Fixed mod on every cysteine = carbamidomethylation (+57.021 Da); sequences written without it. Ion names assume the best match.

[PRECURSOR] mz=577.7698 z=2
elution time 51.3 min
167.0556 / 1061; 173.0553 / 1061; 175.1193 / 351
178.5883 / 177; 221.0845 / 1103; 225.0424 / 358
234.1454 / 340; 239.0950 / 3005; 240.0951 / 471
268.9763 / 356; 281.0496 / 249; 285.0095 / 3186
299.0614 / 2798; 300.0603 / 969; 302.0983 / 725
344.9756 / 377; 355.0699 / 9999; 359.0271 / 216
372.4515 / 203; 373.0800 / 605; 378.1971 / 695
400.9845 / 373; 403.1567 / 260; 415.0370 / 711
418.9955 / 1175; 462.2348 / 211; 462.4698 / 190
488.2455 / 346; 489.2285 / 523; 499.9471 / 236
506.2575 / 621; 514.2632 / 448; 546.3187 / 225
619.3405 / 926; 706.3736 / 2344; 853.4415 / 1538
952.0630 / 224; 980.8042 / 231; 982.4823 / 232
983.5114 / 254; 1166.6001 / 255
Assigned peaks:
234.1454 → y2
378.1971 → y4
506.2575 → y5
619.3405 → y6
706.3736 → y7
853.4415 → y8
982.4823 → y9
173.0553 → b2
302.0983 → b3
488.2455 → y5-H2O
489.2285 → y5-NH3
Shortlist:
* GDEFSLQGSSK [near certain]
Mods: none; Elemental formula: C48H75N13O20; Calculated mass: 1153.5251 Da; Mass error: -0.1 ppm; Backbone bonds with an ion: 7 of 10; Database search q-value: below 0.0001; Order taken from the database: G1-D2, G8-S9, S10-K11

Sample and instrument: The sample was sourced from Aquifex aeolicus. Conditions of this sample: strain: VF5; material: cells; medium: SME mineral medium with thiosulfate under H2/CO2; time: late exponential phase; extract: total protein extract (5% SDS), S-Trap digestion. The protease used was trypsin. Instrument and fragmentation method: Q Exactive, HCD.